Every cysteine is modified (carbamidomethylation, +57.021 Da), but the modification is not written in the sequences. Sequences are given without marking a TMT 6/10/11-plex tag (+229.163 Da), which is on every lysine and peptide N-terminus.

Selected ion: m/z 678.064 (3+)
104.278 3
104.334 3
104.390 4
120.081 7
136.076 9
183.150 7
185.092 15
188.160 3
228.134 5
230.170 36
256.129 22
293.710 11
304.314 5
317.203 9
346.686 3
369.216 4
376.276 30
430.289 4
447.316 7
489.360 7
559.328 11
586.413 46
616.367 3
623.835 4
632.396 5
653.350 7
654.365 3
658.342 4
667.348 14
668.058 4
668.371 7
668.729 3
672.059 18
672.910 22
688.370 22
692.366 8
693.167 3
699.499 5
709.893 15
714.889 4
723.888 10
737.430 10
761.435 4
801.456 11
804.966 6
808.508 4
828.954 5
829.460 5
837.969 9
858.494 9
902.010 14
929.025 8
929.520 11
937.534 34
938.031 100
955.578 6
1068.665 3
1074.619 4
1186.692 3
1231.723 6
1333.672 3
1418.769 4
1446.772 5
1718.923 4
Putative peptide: unidentified
Neutral mass: 2031.170 Da

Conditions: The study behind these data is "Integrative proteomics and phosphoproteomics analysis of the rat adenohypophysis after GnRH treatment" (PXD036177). The sample material stems from Rattus norvegicus. The sample: material: adenohypophysis; multiplexed conditions: negative control and GnRH (gonadorelin) treated. The digestion used trypsin. These are HCD spectra acquired on Q Exactive HF.